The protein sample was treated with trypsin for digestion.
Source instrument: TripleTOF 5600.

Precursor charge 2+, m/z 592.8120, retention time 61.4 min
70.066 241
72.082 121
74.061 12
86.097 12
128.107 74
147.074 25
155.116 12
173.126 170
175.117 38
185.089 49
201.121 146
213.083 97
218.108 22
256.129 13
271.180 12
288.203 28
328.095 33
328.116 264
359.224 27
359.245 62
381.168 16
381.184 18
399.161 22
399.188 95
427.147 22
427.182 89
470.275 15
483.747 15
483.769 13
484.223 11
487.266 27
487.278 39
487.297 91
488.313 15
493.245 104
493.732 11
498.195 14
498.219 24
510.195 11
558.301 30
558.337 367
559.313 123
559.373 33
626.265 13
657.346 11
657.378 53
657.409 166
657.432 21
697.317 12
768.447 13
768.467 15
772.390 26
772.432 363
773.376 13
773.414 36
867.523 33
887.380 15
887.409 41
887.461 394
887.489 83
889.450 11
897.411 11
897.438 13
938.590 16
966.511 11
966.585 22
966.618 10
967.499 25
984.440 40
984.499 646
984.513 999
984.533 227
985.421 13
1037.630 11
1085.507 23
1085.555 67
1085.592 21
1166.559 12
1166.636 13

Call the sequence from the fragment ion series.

Precursor m/z = 592.8120, charge = 2+, neutral mass = 1183.609 Da.

The y series is read from the C-terminus and starts from water plus a proton (19.018):
y1 175.117: +156.099 = R
y2 288.203: +113.086 = L/I
y3 359.245: +71.042 = A
y4 487.297: +128.052 = Q
y5 558.337: +71.040 = A
y6 657.409: +99.072 = V
y7 772.432: +115.023 = D
y8 887.461: +115.029 = D
y9 984.513: +97.052 = P
y10 1085.555: +101.042 = T
Going from the last y ion to the whole peptide (MH+): 99.06 = V

Start at 1.007 (a proton) and follow the b series from the N-terminus:
b2 201.121: +200.114 = a gap that could be L/I + S, or T + V
b 897.438: +696.317 = a gap (residues unknown)
From the final b ion to the full peptide (MH+, water subtracted): 269.17 = a gap that could be L/I + R

Assigned peptide VTPDDVAQALR, theoretical mass 1183.620 Da. Caveat: nothing in these steps tells L from I.

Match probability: 99%
Peak assignments:
70.07 imm P
72.08 imm V
74.06 imm T
86.10 imm L/I
173.13 a2
175.12 y1
201.12 b2
271.18 y2-NH3
288.20 y2
328.12 internal PDD
359.25 y3
427.18 internal PDDV
470.28 y4-NH3
483.75 y9-H2O++
487.30 y4
498.22 internal PDDVA
558.34 y5
657.41 y6
772.43 y7
887.46 y8
897.44 b9
966.51 y9-H2O
967.50 y9-NH3
984.51 y9
1085.56 y10